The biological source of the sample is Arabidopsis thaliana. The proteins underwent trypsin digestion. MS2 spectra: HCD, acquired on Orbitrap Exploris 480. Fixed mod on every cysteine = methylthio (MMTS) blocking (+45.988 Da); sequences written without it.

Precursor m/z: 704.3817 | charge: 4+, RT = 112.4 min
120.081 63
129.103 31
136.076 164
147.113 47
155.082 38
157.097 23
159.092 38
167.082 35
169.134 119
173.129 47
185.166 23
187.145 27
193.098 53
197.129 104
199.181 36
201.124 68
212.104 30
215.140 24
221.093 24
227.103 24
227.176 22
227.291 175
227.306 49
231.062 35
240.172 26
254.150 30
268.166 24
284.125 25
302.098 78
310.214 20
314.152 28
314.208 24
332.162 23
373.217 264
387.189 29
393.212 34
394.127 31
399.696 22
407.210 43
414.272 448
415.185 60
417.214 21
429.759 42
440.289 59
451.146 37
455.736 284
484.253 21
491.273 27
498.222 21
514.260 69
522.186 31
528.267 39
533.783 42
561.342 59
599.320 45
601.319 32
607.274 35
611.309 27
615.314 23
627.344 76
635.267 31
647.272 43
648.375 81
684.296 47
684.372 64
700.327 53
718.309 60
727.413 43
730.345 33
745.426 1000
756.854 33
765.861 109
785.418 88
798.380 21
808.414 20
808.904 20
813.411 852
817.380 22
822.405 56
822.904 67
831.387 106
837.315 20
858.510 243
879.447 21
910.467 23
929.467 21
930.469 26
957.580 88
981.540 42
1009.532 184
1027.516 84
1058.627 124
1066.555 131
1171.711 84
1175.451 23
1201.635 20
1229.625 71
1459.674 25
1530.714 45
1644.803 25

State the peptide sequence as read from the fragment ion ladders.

Taking the precursor at m/z 704.3817 with its charge of 4+, we get a neutral mass of 2813.498 Da.

y ladder, starting at 19.018 for water plus a proton, read from the C-terminus:
y1 147.113: +128.095 = K
y? 414.272: +267.159 = a gap, not read here
y? 561.342: +147.070 = F
y? 648.375: +87.033 = S
y? 745.426: +97.051 = P
y? 858.510: +113.084 = L/I
y? 957.580: +99.070 = V
y? 1058.627: +101.047 = T
y? 1171.711: +113.084 = L/I
What is left from the last y ion to MH+: 1642.79 = a gap, not read here

Beginning at a proton (1.007), read the b ions from the N-terminus:
b2 227.176: +226.169 = possibly L/I + L/I
b? 627.344: +400.168 = a gap, not read here
b? 684.372: +57.028 = G
b? 813.411: +129.039 = E
b? 910.467: +97.056 = P
b? 1009.532: +99.065 = V
b? 1066.555: +57.023 = G
b? 1229.625: +163.070 = Y
b? 1459.674: +230.049 = possibly D + D
b? 1530.714: +71.040 = A

b 1530.714 plus y 1171.711 differs from the neutral mass plus two protons by 113.09 = L/I

These singly charged ions give only part of the sequence: <gap 226.169><gap 400.168>GEPVGY<gap 230.049>ALLTVLPSF<gap 267.159>K. Each L may be isoleucine.

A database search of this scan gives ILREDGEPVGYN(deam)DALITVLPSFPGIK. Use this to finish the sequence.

226.169 Da is IL, whose residues add up to 226.168.
400.168 Da is RED, whose residues add up to 400.171.
230.049 Da is N(deam)D, whose residues add up to 230.054.
267.159 Da is PGI, whose residues add up to 267.158.
Calculated mass 2813.485 Da; observed 2813.498 Da.

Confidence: 95%
Identified fragments:
  120.081 imm(F)
  129.103 y1-H2O
  136.076 imm(Y)
  147.113 y1
  155.082 internal-PG
  157.097 internal-VG
  169.134 internal-PV-CO
  173.129 internal-TV-CO
  187.145 internal-IT-CO
  193.098 internal-GY-CO
  197.129 internal-PV
  199.181 a2
  201.124 internal-TV
  215.140 internal-IT
  221.093 internal-GY
  227.103 internal-EP
  227.176 b2
  231.062 internal-N(deam)D
  254.150 internal-PVG
  268.166 internal-PGI
  284.125 internal-GEP
  302.098 internal-EDG
  310.214 internal-VLP
  314.152 internal-PSF-H2O
  314.208 internal-ITV
  332.162 internal-PSF
  373.217 y7(2+)
  394.127 internal-YN(deam)D
  407.210 b7(2+)
  414.272 y4
  415.185 internal-N(deam)DAL
  417.214 internal-PVGY
  429.759 y8(2+)
  451.146 internal-GYN(deam)D
  455.736 b8(2+)
  514.260 internal-LRED
  533.783 b10(2+)
  561.342 y5
  599.320 internal-PSFPGI
  615.314 b11(2+)
  627.344 b5
  647.272 internal-PVGYN(deam)D
  648.375 y6
  684.372 b6
  727.413 y7-H2O
  730.345 b13(2+)
  745.426 y7
  756.854 b14-H2O(2+)
  765.861 b14(2+)
  785.418 a7
  813.411 b7
  822.405 b15(2+)
  822.904 b15(2+) M+1
  858.510 y8
  910.467 b8
  929.467 b17(2+)
  957.580 y9
  981.540 a9
  1009.532 b9
  1058.627 y10
  1066.555 b10
  1171.711 y11
  1229.625 b11
  1459.674 b13
  1530.714 b14